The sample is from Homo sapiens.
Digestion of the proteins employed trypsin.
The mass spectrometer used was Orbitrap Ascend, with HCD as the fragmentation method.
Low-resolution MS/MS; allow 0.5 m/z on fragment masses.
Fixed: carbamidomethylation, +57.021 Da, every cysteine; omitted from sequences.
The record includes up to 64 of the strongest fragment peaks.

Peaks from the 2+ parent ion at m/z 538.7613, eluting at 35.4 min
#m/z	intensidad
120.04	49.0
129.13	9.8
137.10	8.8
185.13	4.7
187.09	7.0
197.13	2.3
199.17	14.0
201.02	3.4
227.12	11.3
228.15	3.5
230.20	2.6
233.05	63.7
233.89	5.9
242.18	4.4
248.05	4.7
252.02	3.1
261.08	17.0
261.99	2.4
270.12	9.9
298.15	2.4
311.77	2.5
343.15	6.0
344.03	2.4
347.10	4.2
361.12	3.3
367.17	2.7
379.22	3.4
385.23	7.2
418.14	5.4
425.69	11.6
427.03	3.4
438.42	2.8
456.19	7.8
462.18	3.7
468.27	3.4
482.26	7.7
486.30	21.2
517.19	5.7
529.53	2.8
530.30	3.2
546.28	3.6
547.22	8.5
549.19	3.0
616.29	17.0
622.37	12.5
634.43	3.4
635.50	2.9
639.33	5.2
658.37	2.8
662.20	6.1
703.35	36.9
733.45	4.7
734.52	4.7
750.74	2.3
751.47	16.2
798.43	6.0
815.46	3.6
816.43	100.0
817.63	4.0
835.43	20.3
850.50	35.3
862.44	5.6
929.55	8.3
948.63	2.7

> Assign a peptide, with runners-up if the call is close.
FILSCADDK[Label:13C(6)15N(2)]
Confidence: almost certain
Lower-ranked matches: -

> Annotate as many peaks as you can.
137.10: y1-H2O
233.05: a2
261.08: b2
270.12: y2
367.17: y3-H2O
385.23: y3
616.29: y5
703.35: y6
798.43: y7-H2O
816.43: y7
929.55: y8

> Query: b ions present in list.
b2.

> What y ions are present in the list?
y2, y3, y5, y6, y7 and y8.

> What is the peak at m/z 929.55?
The identity of the m/z 929.55 peak is y8: the last 8 residues (ILSCADDK), charge 1+.